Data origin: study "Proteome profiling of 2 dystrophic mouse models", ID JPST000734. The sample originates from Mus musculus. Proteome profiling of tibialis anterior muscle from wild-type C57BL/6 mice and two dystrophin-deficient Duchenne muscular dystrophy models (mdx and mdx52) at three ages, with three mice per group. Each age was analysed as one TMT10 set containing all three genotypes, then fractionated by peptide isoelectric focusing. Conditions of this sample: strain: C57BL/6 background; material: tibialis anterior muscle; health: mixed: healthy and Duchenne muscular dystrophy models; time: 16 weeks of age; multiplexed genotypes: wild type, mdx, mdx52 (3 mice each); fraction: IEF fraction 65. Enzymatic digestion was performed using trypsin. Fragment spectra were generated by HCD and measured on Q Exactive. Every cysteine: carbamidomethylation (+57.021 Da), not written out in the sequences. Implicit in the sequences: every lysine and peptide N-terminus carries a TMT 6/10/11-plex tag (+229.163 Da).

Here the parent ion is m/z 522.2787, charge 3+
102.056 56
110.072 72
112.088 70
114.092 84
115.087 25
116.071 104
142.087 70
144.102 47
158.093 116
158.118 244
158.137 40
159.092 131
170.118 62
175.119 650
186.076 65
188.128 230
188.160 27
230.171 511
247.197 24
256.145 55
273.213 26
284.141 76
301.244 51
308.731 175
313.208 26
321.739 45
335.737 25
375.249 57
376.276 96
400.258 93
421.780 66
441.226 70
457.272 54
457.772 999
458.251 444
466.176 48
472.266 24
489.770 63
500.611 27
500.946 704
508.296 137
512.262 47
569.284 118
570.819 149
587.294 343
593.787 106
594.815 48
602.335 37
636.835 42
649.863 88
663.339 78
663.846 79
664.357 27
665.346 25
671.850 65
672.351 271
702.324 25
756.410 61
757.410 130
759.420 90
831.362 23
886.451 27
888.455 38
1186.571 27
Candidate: M[Oxidation]KEDEPWR
P(correct): 99%
Mods: oxidation on M1 | Theoretical neutral mass: 1563.8121 Da | Precursor mass error: +1.4 ppm | Intensity explained: 43% | Backbone bonds with an ion: 6 of 7 | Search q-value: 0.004 | Taxon: Mus musculus | Neutral mass: 1563.814 Da
Explained peaks: 102.056 is immonium E | 112.088 is immonium R-NH3 | 158.093 is y1-NH3 | 159.092 is immonium W | 175.119 is y1 | 230.171 is cleaved tag | 441.226 is y3-NH3 | 458.251 is y3 | 489.770 is b4++ | 500.946 is precursor-CH4SO+++ | 569.284 is y4-H2O | 587.294 is y4 | 594.815 is y7++ | 602.335 is internal KED | 702.324 is y5 | 831.362 is y6